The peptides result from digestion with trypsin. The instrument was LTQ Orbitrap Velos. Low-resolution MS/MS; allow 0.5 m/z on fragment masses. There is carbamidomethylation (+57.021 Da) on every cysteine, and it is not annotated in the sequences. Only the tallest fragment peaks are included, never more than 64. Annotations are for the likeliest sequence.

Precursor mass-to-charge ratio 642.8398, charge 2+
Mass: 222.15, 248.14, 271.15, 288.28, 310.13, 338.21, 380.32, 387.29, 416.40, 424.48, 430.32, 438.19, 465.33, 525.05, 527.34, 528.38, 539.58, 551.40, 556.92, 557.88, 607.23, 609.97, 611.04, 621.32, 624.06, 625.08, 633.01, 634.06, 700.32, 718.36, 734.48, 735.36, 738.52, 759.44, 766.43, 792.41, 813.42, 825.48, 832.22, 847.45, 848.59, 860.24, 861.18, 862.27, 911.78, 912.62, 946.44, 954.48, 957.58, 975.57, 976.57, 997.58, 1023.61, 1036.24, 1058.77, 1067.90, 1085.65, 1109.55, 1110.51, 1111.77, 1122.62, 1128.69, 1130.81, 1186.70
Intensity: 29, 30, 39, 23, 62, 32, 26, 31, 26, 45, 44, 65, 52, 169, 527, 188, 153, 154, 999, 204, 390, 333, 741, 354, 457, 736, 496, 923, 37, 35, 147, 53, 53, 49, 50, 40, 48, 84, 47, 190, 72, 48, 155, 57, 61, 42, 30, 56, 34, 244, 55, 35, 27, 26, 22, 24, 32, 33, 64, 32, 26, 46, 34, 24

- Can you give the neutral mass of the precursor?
  In daltons, 1283.665, from (m/z − 1.00728) × 2.

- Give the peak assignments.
  y2: 288.28
y3: 387.29
y6: 734.48
y7: 847.45
y8: 975.57
y9 2+: 556.92
b3: 310.13
b4: 438.19
b5: 551.40
b9: 997.58
b10: 1110.51
y2-NH3: 271.15
y8-H2O: 957.58
parent-H2O 2+: 634.06
y6 13C: 735.36
y7 13C: 848.59
y8 13C: 976.57

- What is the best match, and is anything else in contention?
  TAHQLAM(+15.99)EVIR (confidence 0.99)

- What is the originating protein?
  Sulfite reductase [ferredoxin], chloroplastic (POPTR_001G257000, A0A2K2C3R0, Populus trichocarpa), residues 669 to 679 (shared; other genes: 4).

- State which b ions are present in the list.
  b3, b4, b5, b9 and b10.

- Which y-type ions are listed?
  y2, y3, y6, y7, y8 and y9.